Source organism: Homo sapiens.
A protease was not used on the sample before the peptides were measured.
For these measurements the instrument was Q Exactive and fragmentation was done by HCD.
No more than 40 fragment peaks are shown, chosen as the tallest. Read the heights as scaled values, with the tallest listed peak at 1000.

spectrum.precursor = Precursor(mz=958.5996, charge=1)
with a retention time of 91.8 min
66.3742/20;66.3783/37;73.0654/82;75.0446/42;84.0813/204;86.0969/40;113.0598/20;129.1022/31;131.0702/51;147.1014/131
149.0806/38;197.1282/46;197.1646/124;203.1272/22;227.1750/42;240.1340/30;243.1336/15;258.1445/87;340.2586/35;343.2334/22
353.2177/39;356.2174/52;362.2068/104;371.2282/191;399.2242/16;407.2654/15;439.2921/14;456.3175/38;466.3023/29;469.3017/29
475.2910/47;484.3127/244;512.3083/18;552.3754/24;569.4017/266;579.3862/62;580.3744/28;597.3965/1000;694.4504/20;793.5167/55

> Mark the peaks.
597.3965 b5
569.4017 a5
484.3127 b4
84.0813 imm. K-NH3
371.2282 b3
362.2068 y3
258.1445 b2
579.3862 b5-H2O
793.5167 b7
356.2174 internal EIL
475.2910 y4
197.1282 internal PV
227.1750 internal IL
86.0969 imm. L/I
456.3175 a4
340.2586 internal ILI
469.3017 internal EILI
466.3023 b4-H2O
580.3744 b5-NH3
343.2334 a3
694.4504 b6
243.1336 internal EI

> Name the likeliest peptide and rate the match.
KEILIPVF
Reliability: 99%